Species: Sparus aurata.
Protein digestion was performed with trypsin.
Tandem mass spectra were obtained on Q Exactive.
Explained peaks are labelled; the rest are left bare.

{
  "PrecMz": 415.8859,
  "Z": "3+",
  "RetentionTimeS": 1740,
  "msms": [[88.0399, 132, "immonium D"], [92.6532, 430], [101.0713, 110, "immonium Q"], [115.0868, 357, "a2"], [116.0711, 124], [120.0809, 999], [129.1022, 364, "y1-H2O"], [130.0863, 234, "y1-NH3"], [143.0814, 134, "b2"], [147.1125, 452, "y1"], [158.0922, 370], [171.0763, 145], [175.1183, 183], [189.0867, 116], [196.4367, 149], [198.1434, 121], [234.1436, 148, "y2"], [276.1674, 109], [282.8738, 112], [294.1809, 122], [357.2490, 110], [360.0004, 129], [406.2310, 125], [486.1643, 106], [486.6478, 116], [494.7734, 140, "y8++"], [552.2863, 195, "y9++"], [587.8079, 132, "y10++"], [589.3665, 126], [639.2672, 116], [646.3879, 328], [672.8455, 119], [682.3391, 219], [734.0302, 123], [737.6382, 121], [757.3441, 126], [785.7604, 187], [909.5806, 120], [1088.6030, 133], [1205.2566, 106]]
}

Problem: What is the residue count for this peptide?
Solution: It contains 11 residues.

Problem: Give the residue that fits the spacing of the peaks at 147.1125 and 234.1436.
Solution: The match is serine (S): gap 87.0311, residue mass 87.0320.

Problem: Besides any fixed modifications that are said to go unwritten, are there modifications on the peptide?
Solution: Modifications to report: none.

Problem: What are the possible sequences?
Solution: AADDRLEQLSK, probability 0.99

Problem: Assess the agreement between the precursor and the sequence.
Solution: Taking 415.8860 as the calculated m/z, the error equals -0.2 ppm.

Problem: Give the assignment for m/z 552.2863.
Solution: The ion at m/z 552.2863 is y9++, corresponding to the last 9 residues (DDRLEQLSK), charge 2+.